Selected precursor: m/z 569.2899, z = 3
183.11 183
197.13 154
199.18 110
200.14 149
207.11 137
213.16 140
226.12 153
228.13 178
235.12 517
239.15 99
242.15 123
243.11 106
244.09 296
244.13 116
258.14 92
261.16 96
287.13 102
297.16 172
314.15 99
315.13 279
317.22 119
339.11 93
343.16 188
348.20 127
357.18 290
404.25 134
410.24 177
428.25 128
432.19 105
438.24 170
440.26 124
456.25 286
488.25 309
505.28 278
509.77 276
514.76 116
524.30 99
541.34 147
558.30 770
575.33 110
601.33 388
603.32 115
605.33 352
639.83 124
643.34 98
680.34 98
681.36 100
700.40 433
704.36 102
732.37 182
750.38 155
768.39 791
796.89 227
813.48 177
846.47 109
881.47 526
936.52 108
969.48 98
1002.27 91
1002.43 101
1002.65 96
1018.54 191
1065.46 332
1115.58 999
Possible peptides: {"LGAN(deam)AYPHLYGGSSGLK": "good, 90%"}
Calculated mass: 1704.8471 Da; Precursor error: +0.4 ppm; Protein: Chlorosome protein E (csmE, Q46386); Protein positions: 44-60; Neutral mass: 1704.848 Da; Residues whose order the peaks leave open: G2-A3, G11-S13, G15-K17
Marked peaks: {"y11": 1115.58, "y8": 768.39, "y11++": 558.30, "y9": 881.47, "y7": 605.33, "int GAN(deam)": 244.09, "b4": 357.18, "int GAN(deam)A": 315.13, "y10++": 509.77, "y16++": 796.89, "y10": 1018.54, "y8-H2O": 750.38, "y4": 404.25, "int PHL": 348.20, "y12++": 639.83, "b3": 242.15, "y3": 317.22, "int SGL": 258.14}

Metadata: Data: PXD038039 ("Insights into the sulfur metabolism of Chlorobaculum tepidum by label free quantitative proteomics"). Sample from Chlorobaculum tepidum TLS. The proteins had been digested by trypsin. Frag. method: HCD.